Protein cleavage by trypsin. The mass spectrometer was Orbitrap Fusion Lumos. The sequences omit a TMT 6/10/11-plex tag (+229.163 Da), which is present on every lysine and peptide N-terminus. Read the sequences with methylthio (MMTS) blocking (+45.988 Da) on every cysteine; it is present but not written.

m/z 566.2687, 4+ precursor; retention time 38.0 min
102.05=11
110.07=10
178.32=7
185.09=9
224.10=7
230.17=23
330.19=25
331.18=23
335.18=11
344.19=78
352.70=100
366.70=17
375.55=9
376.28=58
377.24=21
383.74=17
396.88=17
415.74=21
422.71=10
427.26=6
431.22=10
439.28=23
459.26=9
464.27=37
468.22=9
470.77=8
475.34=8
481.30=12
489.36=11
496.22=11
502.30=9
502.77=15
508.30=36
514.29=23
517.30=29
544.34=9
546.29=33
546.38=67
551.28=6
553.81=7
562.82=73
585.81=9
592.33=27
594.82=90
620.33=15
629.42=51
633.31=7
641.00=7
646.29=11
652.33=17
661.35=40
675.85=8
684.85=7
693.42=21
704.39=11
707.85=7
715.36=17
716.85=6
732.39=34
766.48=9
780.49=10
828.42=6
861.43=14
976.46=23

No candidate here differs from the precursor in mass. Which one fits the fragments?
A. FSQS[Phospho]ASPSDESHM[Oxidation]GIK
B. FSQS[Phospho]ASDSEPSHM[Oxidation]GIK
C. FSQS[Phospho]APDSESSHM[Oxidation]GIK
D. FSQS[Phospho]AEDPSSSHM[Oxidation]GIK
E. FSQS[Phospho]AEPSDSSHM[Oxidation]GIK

D, namely FSQS[Phospho]AEDPSSSHM[Oxidation]GIK.

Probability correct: 99%
Peak identities: 594.82 = y9++, 562.82 = y9-CH4SO++, 546.38 = y3, 376.28 = y1, 629.42 = y4-CH4SO, 661.35 = b4-H3PO4, 464.27 = b2, 732.39 = b5-H3PO4, 546.29 = y8++, 592.33 = b3, 976.46 = b7-H3PO4, 230.17 = intact tag, 514.29 = y8-CH4SO++, 377.24 = b1, 415.74 = y5++, 693.42 = y4, 652.33 = y10++, 396.88 = y9+++, 383.74 = y5-CH4SO++, 502.77 = y7++, 620.33 = y10-CH4SO++, 861.43 = b6-H3PO4, 496.22 = internal-PSSSH, 489.36 = y2, 102.05 = E immonium, 110.07 = H immonium, 459.26 = y6++, 585.81 = y9-H2O++, 185.09 = internal-PS, 766.48 = y5-CH4SO, 470.77 = y7-CH4SO++, 707.85 = y11-H2O++, 684.85 = y11-CH4SO++, 716.85 = y11++, 427.26 = y6-CH4SO++